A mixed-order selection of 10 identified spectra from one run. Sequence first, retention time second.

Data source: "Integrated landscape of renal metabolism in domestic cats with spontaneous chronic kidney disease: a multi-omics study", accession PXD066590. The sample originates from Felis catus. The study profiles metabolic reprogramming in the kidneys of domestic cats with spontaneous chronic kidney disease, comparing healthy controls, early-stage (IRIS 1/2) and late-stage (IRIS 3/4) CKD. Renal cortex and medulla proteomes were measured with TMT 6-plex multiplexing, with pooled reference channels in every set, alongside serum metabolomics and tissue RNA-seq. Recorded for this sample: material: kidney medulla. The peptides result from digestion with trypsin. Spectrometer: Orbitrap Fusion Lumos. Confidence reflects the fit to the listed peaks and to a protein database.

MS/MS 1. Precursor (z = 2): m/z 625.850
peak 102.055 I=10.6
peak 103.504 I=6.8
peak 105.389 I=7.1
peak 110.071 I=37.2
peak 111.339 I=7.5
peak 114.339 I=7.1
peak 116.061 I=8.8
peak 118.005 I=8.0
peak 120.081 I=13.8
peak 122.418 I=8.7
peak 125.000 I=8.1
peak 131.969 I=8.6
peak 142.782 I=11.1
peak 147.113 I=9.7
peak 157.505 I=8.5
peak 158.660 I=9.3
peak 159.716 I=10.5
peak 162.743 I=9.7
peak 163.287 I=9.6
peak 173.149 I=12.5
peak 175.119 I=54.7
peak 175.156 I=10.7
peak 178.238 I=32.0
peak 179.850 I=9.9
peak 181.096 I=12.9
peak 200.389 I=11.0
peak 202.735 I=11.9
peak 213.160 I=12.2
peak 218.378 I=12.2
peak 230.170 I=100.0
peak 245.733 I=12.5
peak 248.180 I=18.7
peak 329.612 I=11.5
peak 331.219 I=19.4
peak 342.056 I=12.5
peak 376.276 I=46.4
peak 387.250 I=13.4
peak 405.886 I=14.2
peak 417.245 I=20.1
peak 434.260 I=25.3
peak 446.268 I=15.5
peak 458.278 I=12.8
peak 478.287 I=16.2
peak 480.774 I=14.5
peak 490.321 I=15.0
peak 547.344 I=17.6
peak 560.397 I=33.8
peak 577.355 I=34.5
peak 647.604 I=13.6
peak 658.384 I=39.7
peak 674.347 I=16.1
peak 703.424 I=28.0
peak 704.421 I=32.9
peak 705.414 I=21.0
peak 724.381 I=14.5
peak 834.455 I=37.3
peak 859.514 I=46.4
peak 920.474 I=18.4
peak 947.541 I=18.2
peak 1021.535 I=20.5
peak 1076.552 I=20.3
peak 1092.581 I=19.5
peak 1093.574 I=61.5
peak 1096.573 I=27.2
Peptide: [TMT6plex]-TFVQELER [99%]
Matched peaks: 175.119 = y1 +R, 417.245 = y3 +LE, 674.347 = y5 +QE, 920.474 = y7 +FV, 331.219 = b1 +[TMT6plex]-T, 478.287 = b2 +F, 577.355 = b3 +V, 705.414 = b4 +Q, 834.455 = b5 +E, 947.541 = b6 +L, 102.055 = Imm-E, 120.081 = Imm-F, 230.170 = intact tag
Recorded at 68.9 min

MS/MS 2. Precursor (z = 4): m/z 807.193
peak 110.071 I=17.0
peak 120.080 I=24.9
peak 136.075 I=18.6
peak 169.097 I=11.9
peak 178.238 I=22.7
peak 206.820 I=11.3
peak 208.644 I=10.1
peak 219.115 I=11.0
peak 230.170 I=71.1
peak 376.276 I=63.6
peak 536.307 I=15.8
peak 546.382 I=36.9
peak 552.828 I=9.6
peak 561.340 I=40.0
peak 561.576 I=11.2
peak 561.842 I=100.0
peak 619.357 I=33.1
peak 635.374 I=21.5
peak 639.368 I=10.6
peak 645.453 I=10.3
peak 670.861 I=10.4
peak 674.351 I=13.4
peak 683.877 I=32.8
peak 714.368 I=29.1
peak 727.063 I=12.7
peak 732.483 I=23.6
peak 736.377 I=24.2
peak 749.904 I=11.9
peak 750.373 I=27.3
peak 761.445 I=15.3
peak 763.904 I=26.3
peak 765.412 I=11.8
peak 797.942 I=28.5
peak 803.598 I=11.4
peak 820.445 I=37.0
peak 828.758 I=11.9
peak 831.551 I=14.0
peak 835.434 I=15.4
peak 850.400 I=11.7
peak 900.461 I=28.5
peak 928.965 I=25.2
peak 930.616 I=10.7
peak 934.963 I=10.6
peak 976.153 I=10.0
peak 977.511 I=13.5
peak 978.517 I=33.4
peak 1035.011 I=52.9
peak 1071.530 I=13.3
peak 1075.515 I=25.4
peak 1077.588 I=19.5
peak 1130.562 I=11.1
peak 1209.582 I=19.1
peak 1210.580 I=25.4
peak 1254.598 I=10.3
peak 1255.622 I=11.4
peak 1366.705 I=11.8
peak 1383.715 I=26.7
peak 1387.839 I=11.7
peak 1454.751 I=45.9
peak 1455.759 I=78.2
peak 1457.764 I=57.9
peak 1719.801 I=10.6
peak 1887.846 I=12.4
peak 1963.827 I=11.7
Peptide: [TMT6plex]-SDTQRDPTPLSVLC[Carbamidomethyl]GPDVQVVSVGIK[TMT6plex] [99%]
Matched peaks: 376.276 = y1 +K[TMT6plex], 546.382 = y3 +GI, 645.453 = y4 +V, 732.483 = y5 +S, 831.551 = y6 +V, 930.616 = y7 +V, 1130.562 = b8, 670.861 = b10 2+ +PL, 714.368 = b11 2+ +S, 763.904 = b12 2+ +V, 820.445 = b13 2+ +L, 900.461 = b14 2+ +C[Carbamidomethyl], 928.965 = b15 2+ +G, 1035.011 = b17 2+ +PD, 1210.580 = b9-NH3, 230.170 = intact tag
Recorded at 140.0 min

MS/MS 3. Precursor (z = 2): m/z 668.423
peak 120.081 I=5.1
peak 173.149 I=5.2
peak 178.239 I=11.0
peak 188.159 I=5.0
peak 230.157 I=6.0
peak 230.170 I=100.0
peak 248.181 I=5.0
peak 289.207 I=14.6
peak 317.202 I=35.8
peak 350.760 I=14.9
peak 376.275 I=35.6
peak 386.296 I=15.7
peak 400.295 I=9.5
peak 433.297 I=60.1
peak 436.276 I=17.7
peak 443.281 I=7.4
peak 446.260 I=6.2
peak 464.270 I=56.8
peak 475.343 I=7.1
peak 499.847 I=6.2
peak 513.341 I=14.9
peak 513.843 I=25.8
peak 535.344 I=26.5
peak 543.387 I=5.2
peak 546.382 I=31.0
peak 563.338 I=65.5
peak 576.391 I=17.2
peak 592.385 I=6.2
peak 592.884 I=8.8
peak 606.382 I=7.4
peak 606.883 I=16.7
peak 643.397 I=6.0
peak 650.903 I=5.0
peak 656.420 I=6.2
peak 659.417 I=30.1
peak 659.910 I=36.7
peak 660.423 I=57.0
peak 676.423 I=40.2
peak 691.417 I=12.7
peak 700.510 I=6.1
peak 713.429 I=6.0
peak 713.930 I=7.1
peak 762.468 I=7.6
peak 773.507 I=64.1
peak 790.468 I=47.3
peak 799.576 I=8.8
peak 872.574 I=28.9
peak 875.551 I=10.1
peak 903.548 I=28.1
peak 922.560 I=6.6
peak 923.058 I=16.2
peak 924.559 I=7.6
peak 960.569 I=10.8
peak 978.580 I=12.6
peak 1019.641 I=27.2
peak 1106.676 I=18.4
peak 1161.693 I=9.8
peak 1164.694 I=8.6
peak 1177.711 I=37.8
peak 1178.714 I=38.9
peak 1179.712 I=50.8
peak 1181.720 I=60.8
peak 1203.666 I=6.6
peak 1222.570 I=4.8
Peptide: [TMT6plex]-SFVLNLGK[TMT6plex] [99%]
Matched peaks: 376.275 = y1 +K[TMT6plex], 433.297 = y2 +G, 546.382 = y3 +L, 660.423 = y4 +N, 773.507 = y5 +L, 872.574 = y6 +V, 1019.641 = y7 +F, 317.202 = b1 +[TMT6plex]-S, 464.270 = b2 +F, 563.338 = b3 +V, 676.423 = b4 +L, 790.468 = b5 +N, 903.548 = b6 +L, 960.569 = b7 +G, 643.397 = y4-NH3, 446.260 = b2-H2O, 289.207 = a1, 436.276 = a2, 535.344 = a3, 762.468 = a5, 875.551 = a6, 659.417 = precursor-H2O 2+, 659.910 = precursor-NH3 2+, 120.081 = Imm-F, 230.170 = intact tag
Recorded at 117.7 min

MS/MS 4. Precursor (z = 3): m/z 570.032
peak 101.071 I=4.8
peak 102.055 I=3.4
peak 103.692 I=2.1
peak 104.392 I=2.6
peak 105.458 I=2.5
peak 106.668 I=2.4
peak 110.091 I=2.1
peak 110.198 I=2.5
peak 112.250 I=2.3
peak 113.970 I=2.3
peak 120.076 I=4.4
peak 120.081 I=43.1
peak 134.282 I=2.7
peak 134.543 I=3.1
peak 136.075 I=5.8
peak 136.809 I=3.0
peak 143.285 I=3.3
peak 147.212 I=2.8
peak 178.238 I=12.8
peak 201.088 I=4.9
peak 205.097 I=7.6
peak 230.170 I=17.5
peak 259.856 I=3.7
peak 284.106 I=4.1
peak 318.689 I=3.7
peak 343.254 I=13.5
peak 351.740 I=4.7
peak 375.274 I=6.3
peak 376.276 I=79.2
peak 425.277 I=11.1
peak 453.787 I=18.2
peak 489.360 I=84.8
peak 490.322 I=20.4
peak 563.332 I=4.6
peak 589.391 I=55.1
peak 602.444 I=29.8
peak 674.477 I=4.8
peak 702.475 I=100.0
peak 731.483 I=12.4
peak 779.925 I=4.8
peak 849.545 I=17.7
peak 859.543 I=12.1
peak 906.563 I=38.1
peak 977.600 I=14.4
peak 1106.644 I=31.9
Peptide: [TMT6plex]-LFVLFGAEILK[TMT6plex] [99%]
Matched peaks: 376.276 = y1 +K[TMT6plex], 489.360 = y2 +L, 602.444 = y3 +I, 731.483 = y4 +E, 859.543 = y6 +GA, 343.254 = b1 +[TMT6plex]-L, 490.322 = b2 +F, 589.391 = b3 +V, 702.475 = b4 +L, 849.545 = b5 +F, 906.563 = b6 +G, 977.600 = b7 +A, 1106.644 = b8 +E, 674.477 = a4, 201.088 = internal-AE, 205.097 = internal-FG, 102.055 = Imm-E, 120.081 = Imm-F, 230.170 = intact tag
Recorded at 161.1 min

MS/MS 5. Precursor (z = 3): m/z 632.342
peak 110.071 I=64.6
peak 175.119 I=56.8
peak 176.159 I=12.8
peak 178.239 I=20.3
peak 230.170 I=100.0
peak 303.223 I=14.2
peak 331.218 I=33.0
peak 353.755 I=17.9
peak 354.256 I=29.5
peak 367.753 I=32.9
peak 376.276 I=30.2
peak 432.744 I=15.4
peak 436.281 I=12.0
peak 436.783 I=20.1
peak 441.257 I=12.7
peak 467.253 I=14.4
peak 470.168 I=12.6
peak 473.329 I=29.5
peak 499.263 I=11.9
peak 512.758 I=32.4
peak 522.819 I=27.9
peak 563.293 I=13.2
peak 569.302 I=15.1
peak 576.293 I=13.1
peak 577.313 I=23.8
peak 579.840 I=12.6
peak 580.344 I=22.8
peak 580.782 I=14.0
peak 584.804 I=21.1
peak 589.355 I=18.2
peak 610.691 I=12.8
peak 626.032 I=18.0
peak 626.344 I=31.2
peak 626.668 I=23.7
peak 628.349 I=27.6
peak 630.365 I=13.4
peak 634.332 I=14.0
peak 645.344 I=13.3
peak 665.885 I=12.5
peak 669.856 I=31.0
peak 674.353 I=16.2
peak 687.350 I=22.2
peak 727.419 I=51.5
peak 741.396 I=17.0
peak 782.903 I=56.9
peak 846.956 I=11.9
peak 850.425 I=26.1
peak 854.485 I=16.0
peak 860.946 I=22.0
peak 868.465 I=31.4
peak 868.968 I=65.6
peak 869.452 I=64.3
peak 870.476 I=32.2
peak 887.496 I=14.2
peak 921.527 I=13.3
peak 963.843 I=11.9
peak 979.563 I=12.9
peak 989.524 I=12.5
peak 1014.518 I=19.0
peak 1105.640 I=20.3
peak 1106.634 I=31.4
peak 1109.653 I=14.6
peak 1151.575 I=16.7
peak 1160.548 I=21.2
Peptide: [TMT6plex]-TPEAVHC[Carbamidomethyl]LLEQGRR [99%]
Matched peaks: 175.119 = y1 +R, 645.344 = y5, 584.804 = y9 2+, 634.332 = y10 2+ +V, 669.856 = y11 2+ +A, 331.218 = b1 +[TMT6plex]-T, 628.349 = b4 +PEA, 727.419 = b5 +V, 432.744 = b6 2+ +H, 512.758 = b7 2+ +C[Carbamidomethyl], 569.302 = b8 2+ +L, 782.903 = b12 2+, 860.946 = b13 2+ +R, 741.396 = y6-NH3, 854.485 = y7-NH3, 1014.518 = y8-NH3, 1151.575 = y9-NH3, 576.293 = y9-NH3 2+, 303.223 = a1, 626.344 = precursor-H2O 3+, 626.668 = precursor-NH3 3+, 110.071 = Imm-H, 230.170 = intact tag
Recorded at 37.8 min

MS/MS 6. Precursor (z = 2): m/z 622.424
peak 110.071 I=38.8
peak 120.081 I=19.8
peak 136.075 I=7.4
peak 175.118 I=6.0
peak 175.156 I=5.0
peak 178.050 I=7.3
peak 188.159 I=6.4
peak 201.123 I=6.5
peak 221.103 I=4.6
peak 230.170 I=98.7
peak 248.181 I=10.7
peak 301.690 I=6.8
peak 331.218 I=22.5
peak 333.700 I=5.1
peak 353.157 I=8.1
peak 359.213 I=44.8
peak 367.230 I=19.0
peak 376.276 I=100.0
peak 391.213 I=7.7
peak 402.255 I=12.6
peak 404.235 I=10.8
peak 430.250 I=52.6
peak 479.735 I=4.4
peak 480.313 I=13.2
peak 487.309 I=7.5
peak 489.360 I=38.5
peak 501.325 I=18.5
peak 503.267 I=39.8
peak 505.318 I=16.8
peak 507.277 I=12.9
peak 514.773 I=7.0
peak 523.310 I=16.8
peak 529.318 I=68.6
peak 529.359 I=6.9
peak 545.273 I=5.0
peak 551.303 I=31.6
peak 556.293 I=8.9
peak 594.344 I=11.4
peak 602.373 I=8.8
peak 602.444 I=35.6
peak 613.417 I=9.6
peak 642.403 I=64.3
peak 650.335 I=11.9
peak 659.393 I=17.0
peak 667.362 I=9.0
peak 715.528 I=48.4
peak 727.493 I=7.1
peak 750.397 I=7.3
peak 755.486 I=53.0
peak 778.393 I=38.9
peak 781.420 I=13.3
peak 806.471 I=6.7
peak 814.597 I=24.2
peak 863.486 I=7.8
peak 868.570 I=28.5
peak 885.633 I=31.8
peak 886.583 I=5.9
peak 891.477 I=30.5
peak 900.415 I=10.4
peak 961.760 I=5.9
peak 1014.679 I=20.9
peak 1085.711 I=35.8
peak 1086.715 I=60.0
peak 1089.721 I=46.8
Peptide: [TMT6plex]-EAVLLLK[TMT6plex] [99%]
Matched peaks: 376.276 = y1 +K[TMT6plex], 489.360 = y2 +L, 602.444 = y3 +L, 715.528 = y4 +L, 814.597 = y5 +V, 885.633 = y6 +A, 359.213 = b1 +[TMT6plex]-E, 430.250 = b2 +A, 529.318 = b3 +V, 642.403 = b4 +L, 755.486 = b5 +L, 868.570 = b6 +L, 331.218 = a1, 402.255 = a2, 501.325 = a3, 727.493 = a5, 613.417 = precursor-H2O 2+, 230.170 = intact tag
Recorded at 109.3 min

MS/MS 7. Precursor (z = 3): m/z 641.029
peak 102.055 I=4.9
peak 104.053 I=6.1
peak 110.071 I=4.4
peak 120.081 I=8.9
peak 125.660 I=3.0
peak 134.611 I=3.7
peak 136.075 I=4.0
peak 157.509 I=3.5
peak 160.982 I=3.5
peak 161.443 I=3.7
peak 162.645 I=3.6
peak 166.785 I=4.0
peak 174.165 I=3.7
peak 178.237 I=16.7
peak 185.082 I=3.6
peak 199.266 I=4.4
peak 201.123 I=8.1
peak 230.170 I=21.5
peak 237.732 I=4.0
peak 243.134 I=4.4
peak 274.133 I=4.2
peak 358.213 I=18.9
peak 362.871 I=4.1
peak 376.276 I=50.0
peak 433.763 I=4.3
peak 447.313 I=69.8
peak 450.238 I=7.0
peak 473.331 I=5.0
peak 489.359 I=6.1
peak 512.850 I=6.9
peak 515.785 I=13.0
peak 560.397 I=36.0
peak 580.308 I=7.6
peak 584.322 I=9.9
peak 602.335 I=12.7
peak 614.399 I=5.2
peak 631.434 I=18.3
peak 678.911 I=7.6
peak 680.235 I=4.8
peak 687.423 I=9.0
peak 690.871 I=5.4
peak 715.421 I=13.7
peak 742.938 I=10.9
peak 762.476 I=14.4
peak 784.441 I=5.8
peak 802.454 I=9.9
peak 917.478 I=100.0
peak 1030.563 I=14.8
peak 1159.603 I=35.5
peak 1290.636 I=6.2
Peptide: [TMT6plex]-GVESLSDIEMALAK[TMT6plex] [99%]
Matched peaks: 376.276 = y1 +K[TMT6plex], 447.313 = y2 +A, 560.397 = y3 +L, 631.434 = y4 +A, 762.476 = y5 +M, 602.335 = b4, 715.421 = b5 +L, 802.454 = b6 +S, 917.478 = b7 +D, 1030.563 = b8 +I, 1159.603 = b9 +E, 1290.636 = b10 +M, 584.322 = b4-H2O, 784.441 = b6-H2O, 687.423 = a5, 201.123 = internal-SL, 243.134 = internal-IE, 102.055 = Imm-E, 104.053 = Imm-M, 230.170 = intact tag
Recorded at 146.4 min

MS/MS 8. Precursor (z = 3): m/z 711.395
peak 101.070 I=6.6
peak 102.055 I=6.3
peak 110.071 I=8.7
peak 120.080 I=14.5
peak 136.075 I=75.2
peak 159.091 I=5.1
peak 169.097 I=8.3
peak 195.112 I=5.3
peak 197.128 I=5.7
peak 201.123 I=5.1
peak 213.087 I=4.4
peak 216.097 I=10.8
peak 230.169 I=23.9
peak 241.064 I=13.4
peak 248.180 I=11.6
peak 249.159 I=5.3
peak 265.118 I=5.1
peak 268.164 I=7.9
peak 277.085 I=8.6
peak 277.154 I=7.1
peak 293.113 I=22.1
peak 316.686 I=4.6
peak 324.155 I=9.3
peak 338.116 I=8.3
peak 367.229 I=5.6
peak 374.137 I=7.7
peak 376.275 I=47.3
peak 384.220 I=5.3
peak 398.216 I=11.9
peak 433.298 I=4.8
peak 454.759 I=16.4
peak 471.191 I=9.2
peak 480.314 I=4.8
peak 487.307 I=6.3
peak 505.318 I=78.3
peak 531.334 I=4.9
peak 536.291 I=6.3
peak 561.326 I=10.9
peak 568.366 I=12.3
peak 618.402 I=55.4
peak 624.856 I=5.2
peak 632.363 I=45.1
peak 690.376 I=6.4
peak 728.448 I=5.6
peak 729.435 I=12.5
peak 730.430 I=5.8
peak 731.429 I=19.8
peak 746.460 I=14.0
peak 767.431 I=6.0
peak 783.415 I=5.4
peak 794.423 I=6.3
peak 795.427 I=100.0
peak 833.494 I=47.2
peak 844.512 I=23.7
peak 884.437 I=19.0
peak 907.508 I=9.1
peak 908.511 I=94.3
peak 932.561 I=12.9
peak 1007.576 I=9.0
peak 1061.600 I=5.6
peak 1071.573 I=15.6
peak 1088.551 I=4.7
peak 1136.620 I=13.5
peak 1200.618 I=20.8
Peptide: [TMT6plex]-M[Oxidation]LAAYLYEVSQLEK[TMT6plex] [99%]
Matched peaks: 376.275 = y1 +K[TMT6plex], 505.318 = y2 +E, 618.402 = y3 +L, 746.460 = y4 +Q, 833.494 = y5 +S, 932.561 = y6 +V, 1061.600 = y7 +E, 561.326 = b3 +[TMT6plex]-M[Oxidation]LA, 632.363 = b4 +A, 795.427 = b5 +Y, 908.511 = b6 +L, 1071.573 = b7 +Y, 1200.618 = b8 +E, 487.307 = y2-H2O, 728.448 = y4-H2O, 729.435 = y4-NH3, 568.366 = b4-CH4SO, 731.429 = b5-CH4SO, 844.512 = b6-CH4SO, 1007.576 = b7-CH4SO, 1136.620 = b8-CH4SO, 767.431 = a5, 216.097 = internal-SQ, 249.159 = internal-YL-CO, 265.118 = internal-YE-CO, 277.154 = internal-YL, 293.113 = internal-YE, 101.070 = Imm-Q, 102.055 = Imm-E, 136.075 = Imm-Y, 230.169 = intact tag
Recorded at 149.8 min

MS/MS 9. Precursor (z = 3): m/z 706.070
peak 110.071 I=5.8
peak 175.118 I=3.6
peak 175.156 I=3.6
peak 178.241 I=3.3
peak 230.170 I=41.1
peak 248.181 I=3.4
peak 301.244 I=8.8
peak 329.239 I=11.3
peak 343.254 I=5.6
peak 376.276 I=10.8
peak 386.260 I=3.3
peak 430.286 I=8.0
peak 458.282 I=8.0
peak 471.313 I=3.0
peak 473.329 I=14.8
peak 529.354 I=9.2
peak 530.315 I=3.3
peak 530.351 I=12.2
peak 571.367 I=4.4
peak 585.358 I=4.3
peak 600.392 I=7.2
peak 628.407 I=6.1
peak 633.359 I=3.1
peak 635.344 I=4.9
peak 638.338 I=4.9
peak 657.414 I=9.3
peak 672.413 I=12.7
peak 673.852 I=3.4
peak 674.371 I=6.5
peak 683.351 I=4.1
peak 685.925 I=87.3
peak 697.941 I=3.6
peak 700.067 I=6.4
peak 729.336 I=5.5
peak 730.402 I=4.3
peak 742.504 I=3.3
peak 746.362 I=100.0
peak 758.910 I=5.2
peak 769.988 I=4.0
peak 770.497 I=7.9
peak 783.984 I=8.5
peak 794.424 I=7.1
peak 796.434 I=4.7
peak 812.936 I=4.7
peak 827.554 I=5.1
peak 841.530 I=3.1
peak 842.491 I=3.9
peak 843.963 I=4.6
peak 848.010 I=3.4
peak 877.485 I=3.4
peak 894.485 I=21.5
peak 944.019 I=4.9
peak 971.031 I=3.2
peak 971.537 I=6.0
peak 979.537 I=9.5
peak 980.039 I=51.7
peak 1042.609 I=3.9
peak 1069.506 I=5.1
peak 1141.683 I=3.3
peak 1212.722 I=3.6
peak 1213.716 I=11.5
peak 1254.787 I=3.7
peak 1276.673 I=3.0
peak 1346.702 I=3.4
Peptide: [TMT6plex]-VTVAGLAGK[TMT6plex]DPVQC[Carbamidomethyl]SR [99%]
Matched peaks: 175.118 = y1 +R, 746.362 = y6, 638.338 = y9 2+ +GK[TMT6plex]D, 1346.702 = y10 +A, 673.852 = y10 2+, 730.402 = y11 2+ +L, 758.910 = y12 2+ +G, 794.424 = y13 2+ +A, 843.963 = y14 2+ +V, 894.485 = y15 2+ +T, 329.239 = b1 +[TMT6plex]-V, 430.286 = b2 +T, 529.354 = b3 +V, 600.392 = b4 +A, 657.414 = b5 +G, 770.497 = b6 +L, 841.530 = b7 +A, 628.407 = b9 2+ +GK[TMT6plex], 685.925 = b10 2+ +D, 783.984 = b12 2+ +PV, 848.010 = b13 2+ +Q, 971.537 = b15 2+ +C[Carbamidomethyl]S, 729.336 = y6-NH3, 301.244 = a1, 742.504 = a6, 700.067 = precursor-H2O 3+, 530.315 = internal-GK[TMT6plex]D, 230.170 = intact tag
Recorded at 67.1 min

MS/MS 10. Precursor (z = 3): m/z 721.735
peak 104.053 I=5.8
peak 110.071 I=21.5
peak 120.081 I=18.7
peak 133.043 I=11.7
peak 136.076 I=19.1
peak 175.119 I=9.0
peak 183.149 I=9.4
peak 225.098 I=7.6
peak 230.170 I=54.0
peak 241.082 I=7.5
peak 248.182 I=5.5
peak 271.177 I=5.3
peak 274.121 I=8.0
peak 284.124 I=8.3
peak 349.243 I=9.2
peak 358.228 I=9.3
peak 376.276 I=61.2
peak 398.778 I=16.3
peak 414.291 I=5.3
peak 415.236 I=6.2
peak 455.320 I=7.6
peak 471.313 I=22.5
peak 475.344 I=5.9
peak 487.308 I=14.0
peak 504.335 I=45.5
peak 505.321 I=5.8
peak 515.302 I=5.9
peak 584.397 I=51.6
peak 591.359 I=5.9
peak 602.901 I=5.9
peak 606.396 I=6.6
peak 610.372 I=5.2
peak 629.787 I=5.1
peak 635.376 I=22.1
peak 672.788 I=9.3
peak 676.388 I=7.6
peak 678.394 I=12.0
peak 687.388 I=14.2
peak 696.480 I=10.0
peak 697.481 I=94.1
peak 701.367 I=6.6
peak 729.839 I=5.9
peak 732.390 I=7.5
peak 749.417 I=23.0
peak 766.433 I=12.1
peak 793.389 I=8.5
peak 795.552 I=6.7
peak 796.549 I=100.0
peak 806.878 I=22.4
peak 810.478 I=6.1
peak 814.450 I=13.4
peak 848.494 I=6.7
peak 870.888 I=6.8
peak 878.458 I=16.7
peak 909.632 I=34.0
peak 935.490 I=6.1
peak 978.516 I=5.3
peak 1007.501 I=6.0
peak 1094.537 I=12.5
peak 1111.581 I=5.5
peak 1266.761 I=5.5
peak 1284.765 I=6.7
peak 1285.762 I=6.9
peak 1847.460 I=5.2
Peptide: [TMT6plex]-QLILVLC[Carbamidomethyl]SEENMQK[TMT6plex] [99%]
Matched peaks: 376.276 = y1 +K[TMT6plex], 504.335 = y2 +Q, 635.376 = y3 +M, 749.417 = y4 +N, 878.458 = y5 +E, 1007.501 = y6 +E, 1094.537 = y7 +S, 358.228 = b1 +[TMT6plex]-Q, 471.313 = b2 +L, 584.397 = b3 +I, 697.481 = b4 +L, 796.549 = b5 +V, 909.632 = b6 +L, 487.308 = y2-NH3, 732.390 = y4-NH3, 274.121 = internal-LC[Carbamidomethyl], 104.053 = Imm-M, 133.043 = Imm-C(cam), 230.170 = intact tag
Recorded at 137.2 min